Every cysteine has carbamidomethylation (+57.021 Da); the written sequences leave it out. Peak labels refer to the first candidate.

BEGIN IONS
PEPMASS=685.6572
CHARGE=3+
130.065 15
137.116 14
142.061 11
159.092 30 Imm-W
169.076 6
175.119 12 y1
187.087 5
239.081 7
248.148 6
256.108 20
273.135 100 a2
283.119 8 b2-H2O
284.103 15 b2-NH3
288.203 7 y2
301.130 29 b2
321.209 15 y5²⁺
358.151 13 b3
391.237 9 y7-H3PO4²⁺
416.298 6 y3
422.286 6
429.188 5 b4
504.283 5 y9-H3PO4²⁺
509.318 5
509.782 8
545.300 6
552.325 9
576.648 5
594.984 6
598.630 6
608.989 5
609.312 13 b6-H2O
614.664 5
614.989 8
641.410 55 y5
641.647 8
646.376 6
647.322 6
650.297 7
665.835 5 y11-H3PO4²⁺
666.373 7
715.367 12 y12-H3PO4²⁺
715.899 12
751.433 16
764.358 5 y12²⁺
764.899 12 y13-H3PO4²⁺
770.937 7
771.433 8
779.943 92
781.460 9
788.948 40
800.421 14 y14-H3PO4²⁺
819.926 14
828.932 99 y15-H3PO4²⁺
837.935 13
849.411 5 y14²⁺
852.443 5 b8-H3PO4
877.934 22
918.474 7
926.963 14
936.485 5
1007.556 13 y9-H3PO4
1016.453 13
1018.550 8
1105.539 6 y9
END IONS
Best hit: NWGAVVRS(+79.97)PEGT(+79.97)PQKIR
Reliability: secure, 99%
PTMs: phosphorylation on S8 and phosphorylation on T12
Molecular formula: C83H137N27O30P2
Intensity explained: 52%
Cleavages seen: 9 of 16
Protein: Zinc finger C3HC-type protein 1 (ZC3HC1, Q86WB0)
Position in protein: 17-33
Organism: Homo sapiens
Neutral mass: 2053.950 Da

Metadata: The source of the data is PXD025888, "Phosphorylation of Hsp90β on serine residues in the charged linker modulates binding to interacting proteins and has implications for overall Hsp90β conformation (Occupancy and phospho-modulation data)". Derived from Homo sapiens. The spectra were recorded on Orbitrap Fusion.